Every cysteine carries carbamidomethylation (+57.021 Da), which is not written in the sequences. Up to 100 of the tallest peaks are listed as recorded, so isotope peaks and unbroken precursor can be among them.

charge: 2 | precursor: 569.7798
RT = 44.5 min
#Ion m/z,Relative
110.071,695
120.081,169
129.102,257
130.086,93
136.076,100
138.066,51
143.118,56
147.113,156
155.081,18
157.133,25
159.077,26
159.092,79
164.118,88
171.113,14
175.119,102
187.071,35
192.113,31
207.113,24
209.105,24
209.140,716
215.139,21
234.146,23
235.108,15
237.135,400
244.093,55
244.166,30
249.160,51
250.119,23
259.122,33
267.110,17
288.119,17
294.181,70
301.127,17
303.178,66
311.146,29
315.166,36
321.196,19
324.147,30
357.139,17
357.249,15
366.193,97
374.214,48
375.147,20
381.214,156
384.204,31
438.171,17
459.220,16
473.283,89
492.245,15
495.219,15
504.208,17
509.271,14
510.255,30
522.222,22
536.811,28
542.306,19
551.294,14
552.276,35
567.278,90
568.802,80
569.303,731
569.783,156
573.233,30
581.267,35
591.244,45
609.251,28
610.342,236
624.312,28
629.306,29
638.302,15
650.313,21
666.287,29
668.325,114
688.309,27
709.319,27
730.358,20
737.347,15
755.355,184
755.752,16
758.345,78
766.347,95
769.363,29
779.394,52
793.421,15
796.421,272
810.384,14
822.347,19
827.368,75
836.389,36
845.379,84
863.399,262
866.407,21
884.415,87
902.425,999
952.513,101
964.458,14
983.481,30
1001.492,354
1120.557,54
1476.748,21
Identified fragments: 147.11 (y1+ +K), 294.18 (y2+ +F), 381.21 (y3+ +S), 510.26 (y4+ +E), 567.28 (y5+ +G), 668.33 (y6+ +T), 755.36 (y7+ +S), 902.43 (y8+ +F), 1001.49 (y9+ +V), 237.14 (b2+ +HV), 384.20 (b3+ +F), 629.31 (b6+ +STG), 758.35 (b7+ +E), 845.38 (b8+ +S), 129.10 (y1-H2O+), 130.09 (y1-NH3+), 492.25 (y4-H2O+), 650.31 (y6-H2O+), 737.35 (y7-H2O+), 884.42 (y8-H2O+), 983.48 (y9-H2O+), 366.19 (b3-H2O+), 827.37 (b8-H2O+), 209.14 (a2+), 569.78 (p++), 159.08 (int TG), 187.07 (int GE), 207.11 (int FS-CO), 235.11 (int FS), 288.12 (int TGE), 110.07 (immonium H), 120.08 (immonium F)
Rank 1: HVFSTGESFK
Confidence in the match: 99%
Mods: none; Formula: C52H75N13O16; Matched intensity: 58%; Neutral mass: 1137.545 Da

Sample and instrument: Proteins were cut into peptides with trypsin. Analysis was carried out on Orbitrap Exploris 480.